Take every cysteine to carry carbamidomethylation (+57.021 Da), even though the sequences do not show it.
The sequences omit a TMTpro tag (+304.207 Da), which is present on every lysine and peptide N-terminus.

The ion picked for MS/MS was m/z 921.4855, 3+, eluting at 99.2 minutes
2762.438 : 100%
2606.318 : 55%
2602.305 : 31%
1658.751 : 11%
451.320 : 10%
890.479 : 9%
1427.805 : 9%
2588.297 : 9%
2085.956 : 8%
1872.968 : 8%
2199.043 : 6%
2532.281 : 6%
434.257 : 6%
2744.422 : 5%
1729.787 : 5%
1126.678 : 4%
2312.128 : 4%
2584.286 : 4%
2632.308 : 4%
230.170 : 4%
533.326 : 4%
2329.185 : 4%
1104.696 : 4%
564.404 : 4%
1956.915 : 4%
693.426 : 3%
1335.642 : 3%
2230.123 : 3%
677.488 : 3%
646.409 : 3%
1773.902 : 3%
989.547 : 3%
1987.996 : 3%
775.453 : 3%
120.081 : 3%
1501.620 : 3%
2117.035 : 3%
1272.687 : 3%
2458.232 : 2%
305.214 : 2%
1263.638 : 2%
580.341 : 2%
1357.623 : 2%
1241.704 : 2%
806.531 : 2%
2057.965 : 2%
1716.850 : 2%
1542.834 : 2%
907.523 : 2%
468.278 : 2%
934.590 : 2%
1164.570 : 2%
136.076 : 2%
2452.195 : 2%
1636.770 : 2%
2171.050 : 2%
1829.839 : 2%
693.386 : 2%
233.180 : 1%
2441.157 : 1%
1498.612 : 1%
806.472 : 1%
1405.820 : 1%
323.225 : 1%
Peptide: EVLEDVCADSVDAVQELIK plus a sodium ion in place of a proton (+21.982 Da), site not determined
Confidence: 90%
From protein: Kalirin (Kalrn, P97924)
Fragment assignments:
2762.44,prec
1658.75,b12
451.32,y1
890.48,b5
1427.81,y10
2085.96,b16
1872.97,y14
2199.04,b17
434.26,b1
1729.79,b13
2312.13,b18
533.33,b2
2329.19,y18
1104.70,y7
564.40,y2
1956.92,b15
1335.64,b9
2230.12,y17
677.49,y3
646.41,b3
1773.90,y13
989.55,b6
1988.00,y15
775.45,b4
2117.04,y16
305.21,tag ion
1241.70,y8
806.53,y4
2057.97,a16
1542.83,y11
934.59,y5
2171.05,a17

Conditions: The biological material was derived from Rattus norvegicus. Sample conditions: material: hippocampus; time: young adult (8 weeks old at start); tmt mix: ethanol gavage and water gavage rats; fraction: 14. The proteins underwent trypsin digestion. Acquisition was done on Q Exactive HF.